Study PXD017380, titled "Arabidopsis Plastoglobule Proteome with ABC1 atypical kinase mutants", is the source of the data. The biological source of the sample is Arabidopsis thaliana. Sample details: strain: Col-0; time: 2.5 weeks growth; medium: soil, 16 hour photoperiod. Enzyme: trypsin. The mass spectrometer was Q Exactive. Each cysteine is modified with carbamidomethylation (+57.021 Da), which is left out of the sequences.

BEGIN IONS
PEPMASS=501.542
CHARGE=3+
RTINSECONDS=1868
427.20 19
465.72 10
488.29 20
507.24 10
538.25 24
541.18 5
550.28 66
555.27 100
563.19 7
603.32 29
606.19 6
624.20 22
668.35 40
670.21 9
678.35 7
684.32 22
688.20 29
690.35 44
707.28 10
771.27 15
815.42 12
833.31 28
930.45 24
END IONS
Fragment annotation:
y3 +DHR: 427.20
y4 +Q: 555.27
y5 +I: 668.35
y6 +F: 815.42
y7 +D: 930.45
y7++: 465.72
b5: 688.20
y4-NH3: 538.25
b5-CH4SO: 624.20
b6-CH4SO: 771.27
Matches:
1. M[+15.9949]DYM[+15.9949]DFIQDHR (prob. 0.99)
Cleavages seen: 5 of 10
Order taken from the database: M1-M4, D9-R11